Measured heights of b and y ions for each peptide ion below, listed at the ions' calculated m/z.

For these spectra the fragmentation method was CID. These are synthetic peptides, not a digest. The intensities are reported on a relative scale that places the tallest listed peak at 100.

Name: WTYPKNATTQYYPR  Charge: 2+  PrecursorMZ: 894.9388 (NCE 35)
(272.172,4) <y2+>
(288.134,1) <b2+>
(431.216,1) <b7++>
(435.235,9) <y3+>
(451.198,1) <b3+>
(500.248,1) <y8++>
(532.264,1) <b9++>
(548.250,1) <b4+>
(557.270,1) <y9++>
(596.293,1) <b10++>
(598.298,8) <y4+>
(621.317,18) <y10++>
(669.844,100) <y11++>
(676.345,3) <b5+>
(726.357,8) <y5+>
(751.375,83) <y12++>
(759.357,1) <b12++>
(790.388,3) <b6+>
(801.899,12) <y13++>
(807.883,1) <b13++>
(827.405,13) <y6+>
(861.425,5) <b7+>
(928.452,26) <y7+>
(962.473,2) <b8+>
(999.489,28) <y8+>
(1063.521,1) <b9+>
(1113.532,54) <y9+>
(1191.579,2) <b10+>
(1241.627,8) <y10+>
(1338.680,77) <y11+>
(1354.643,3) <b11+>
(1501.743,6) <y12+>
(1517.706,5) <b12+>
(1602.791,1) <y13+>
(1614.759,1) <b13+>

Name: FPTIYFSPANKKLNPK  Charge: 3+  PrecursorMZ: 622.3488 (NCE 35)
(236.150,1) <y4++>
(244.166,4) <y2+>
(245.128,5) <b2+>
(300.197,1) <y5++>
(346.176,4) <b3+>
(358.208,2) <y3+>
(364.245,1) <y6++>
(421.266,2) <y7++>
(456.785,2) <y8++>
(459.260,8) <b4+>
(471.293,3) <y4+>
(505.311,15) <y9++>
(548.827,13) <y10++>
(599.388,13) <y5+>
(622.324,1) <b5+>
(622.362,1) <y11++>
(697.877,2) <b12++>
(703.893,100) <y12++>
(727.482,3) <y6+>
(754.419,2) <b13++>
(760.435,38) <y13++>
(769.392,2) <b6+>
(810.959,75) <y14++>
(811.440,75) <b14++>
(841.525,3) <y7+>
(856.424,2) <b7+>
(859.485,14) <y15++>
(859.967,14) <b15++>
(912.562,1) <y8+>
(953.477,1) <b8+>
(1009.615,3) <y9+>
(1024.514,1) <b9+>
(1096.647,2) <y10+>
(1138.557,1) <b10+>
(1243.716,1) <y11+>
(1266.652,1) <b11+>
(1406.779,1) <y12+>
(1507.831,1) <b13+>
(1519.863,1) <y13+>

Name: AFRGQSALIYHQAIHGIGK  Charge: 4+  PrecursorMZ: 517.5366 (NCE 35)
(147.113,1) <y1+>
(159.113,1) <y3++>
(171.104,2) <y5+++>
(188.111,1) <b3++>
(204.134,3) <y2+>
(219.113,3) <b2+>
(256.153,6) <y5++>
(275.164,2) <y8+++>
(280.651,1) <b5++>
(317.218,3) <y3+>
(320.851,3) <y9+++>
(324.167,4) <b6++>
(348.214,1) <y7++>
(359.685,14) <b7++>
(374.240,10) <y4+>
(375.205,19) <y10+++>
(375.214,19) <b3+>
(412.243,4) <y8++>
(412.900,21) <y11+++>
(415.556,4) <b11+++>
(416.227,10) <b8++>
(432.235,5) <b4+>
(450.594,37) <y12+++>
(458.242,3) <b12+++>
(474.273,10) <y13+++>
(480.772,38) <y9++>
(503.284,24) <y14+++>
(511.299,41) <y5+>
(545.970,2) <y15+++>
(554.301,7) <b10++>
(560.294,8) <b5+>
(562.304,82) <y10++>
(565.302,7) <b15+++>
(584.309,4) <b16+++>
(618.846,48) <y11++>
(622.004,3) <b17+++>
(622.830,7) <b11++>
(624.383,3) <y6+>
(641.011,9) <b18+++>
(647.326,20) <b6+>
(666.034,19) <y18+++>
(675.388,100) <y12++>
(686.860,4) <b12++>
(695.420,6) <y7+>
(710.907,14) <y13++>
(718.363,30) <b7+>
(722.378,12) <b13++>
(754.423,11) <y14++>
(778.920,11) <b14++>
(823.478,7) <y8+>
(831.447,20) <b8+>
(846.963,1) <y16++>
(847.450,1) <b15++>
(932.502,1) <b17++>
(944.531,6) <b9+>
(960.537,1) <y9+>
(961.013,1) <b18++>
(1107.595,2) <b10+>

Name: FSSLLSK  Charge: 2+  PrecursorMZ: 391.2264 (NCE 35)
(147.113,3) <y1+>
(234.145,11) <y2+>
(235.108,42) <b2+>
(274.176,1) <y5++>
(322.140,3) <b3+>
(347.229,20) <y3+>
(435.224,5) <b4+>
(460.313,9) <y4+>
(547.345,100) <y5+>
(548.308,21) <b5+>
(634.377,39) <y6+>
(635.340,11) <b6+>

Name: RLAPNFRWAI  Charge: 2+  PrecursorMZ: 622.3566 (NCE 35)
(203.139,4) <y2+>
(270.192,5) <b2+>
(341.230,22) <b3+>
(350.200,2) <b6++>
(389.218,4) <y3+>
(403.719,1) <y6++>
(428.251,100) <b7++>
(438.282,3) <b4+>
(452.245,4) <y7++>
(487.764,3) <y8++>
(521.291,25) <b8++>
(544.306,5) <y9++>
(545.319,7) <y4+>
(552.325,25) <b5+>
(556.809,48) <b9++>
(692.388,10) <y5+>
(699.394,16) <b6+>
(806.431,4) <y6+>
(855.495,7) <b7+>
(903.484,31) <y7+>
(974.521,32) <y8+>
(1087.605,34) <y9+>
(1112.611,1) <b9+>

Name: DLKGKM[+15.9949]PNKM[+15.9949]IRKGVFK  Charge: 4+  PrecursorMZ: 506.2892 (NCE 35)
(147.113,1) <y1+>
(147.594,1) <y2++>
(179.110,1) <b3++>
(181.448,1) <b5+++>
(193.460,1) <y5+++>
(197.128,1) <y3++>
(207.621,1) <b4++>
(225.639,1) <y4++>
(229.118,5) <b2+>
(230.460,1) <b6+++>
(245.494,1) <y6+++>
(271.668,1) <b5++>
(283.189,1) <y7+++>
(289.687,1) <y5++>
(294.181,3) <y2+>
(332.200,1) <y8+++>
(343.523,1) <b9+++>
(345.186,2) <b6++>
(357.213,2) <b3+>
(367.737,1) <y6++>
(374.899,1) <y9+++>
(392.535,1) <b10+++>
(393.250,1) <y3+>
(393.713,1) <b7++>
(414.235,2) <b4+>
(424.279,4) <y7++>
(445.264,43) <y11+++>
(482.264,13) <b12+++>
(494.276,8) <y12+++>
(497.797,8) <y8++>
(514.781,3) <b9++>
(536.974,4) <y13+++>
(542.330,10) <b5+>
(561.844,6) <y9++>
(576.992,24) <b15+++>
(578.366,54) <y5+>
(598.680,100) <y15+++>
(618.866,5) <y10++>
(636.374,9) <y16+++>
(644.841,2) <b11++>
(667.392,32) <y11++>
(689.365,1) <b6+>
(722.892,1) <b12++>
(734.467,1) <y6+>
(740.910,5) <y12++>
(786.418,1) <b7+>
(804.957,1) <y13++>
(815.450,1) <b14++>
(833.468,6) <y14++>
(847.551,1) <y7+>
(864.984,1) <b15++>
(897.516,1) <y15++>
(900.461,1) <b8+>
(938.518,1) <b16++>
(954.058,1) <y16++>
(994.587,1) <y8+>
(1028.556,1) <b9+>
(1175.591,1) <b10+>
(1236.724,1) <y10+>
(1288.675,1) <b11+>
(1333.777,1) <y11+>